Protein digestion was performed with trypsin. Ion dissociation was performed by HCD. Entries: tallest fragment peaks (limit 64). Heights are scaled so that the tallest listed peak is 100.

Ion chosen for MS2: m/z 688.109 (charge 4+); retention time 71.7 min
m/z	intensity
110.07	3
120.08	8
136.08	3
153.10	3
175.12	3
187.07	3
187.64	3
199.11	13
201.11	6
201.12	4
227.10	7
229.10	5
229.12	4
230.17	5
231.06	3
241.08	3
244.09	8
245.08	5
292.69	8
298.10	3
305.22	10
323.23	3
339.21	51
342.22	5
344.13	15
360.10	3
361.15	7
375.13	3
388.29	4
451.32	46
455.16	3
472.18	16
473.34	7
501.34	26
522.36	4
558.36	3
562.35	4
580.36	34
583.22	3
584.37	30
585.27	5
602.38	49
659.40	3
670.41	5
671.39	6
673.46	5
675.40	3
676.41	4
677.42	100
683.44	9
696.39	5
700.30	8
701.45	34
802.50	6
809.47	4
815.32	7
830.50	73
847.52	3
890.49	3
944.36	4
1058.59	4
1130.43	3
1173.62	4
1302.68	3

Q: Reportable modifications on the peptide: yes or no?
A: Yes, it is modified: a TMTpro tag on the N-terminus and a TMTpro tag on K19.

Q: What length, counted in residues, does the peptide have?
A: Its length is 19 residues.

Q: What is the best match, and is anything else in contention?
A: [+304.2071]-PVTVEPMDQLDDEEGLPEK[+304.2071] (99%)

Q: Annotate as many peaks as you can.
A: 187.07 int(EG), 199.11 int(EP-CO), 201.11 int(PM-CO), 201.12 int(VT), 227.10 int(EP), 229.10 int(PM), 229.12 int(VE), 231.06 int(DD), 244.09 int(DQ), 245.08 int(DE), 305.22 tag ion, 339.21 y3++, 344.13 int(PMD), 360.10 int(DDE), 375.13 int(MDQ), 451.32 y1, 472.18 int(PMDQ), 473.34 a2, 501.34 b2, 562.35 y2-H2O, 580.36 y2, 584.37 b3-H2O, 585.27 int(PMDQL), 602.38 b3, 659.40 y3-H2O, 673.46 a4, 677.42 y3, 683.44 b4-H2O, 700.30 int(PMDQLD), 701.45 b4, 802.50 a5, 830.50 b5, 847.52 y5, 1058.59 b7, 1173.62 b8

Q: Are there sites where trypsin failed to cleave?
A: No missed cleavages.

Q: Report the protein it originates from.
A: Non-POU domain-containing octamer-binding protein (NONO, Q15233), residues 221 to 239.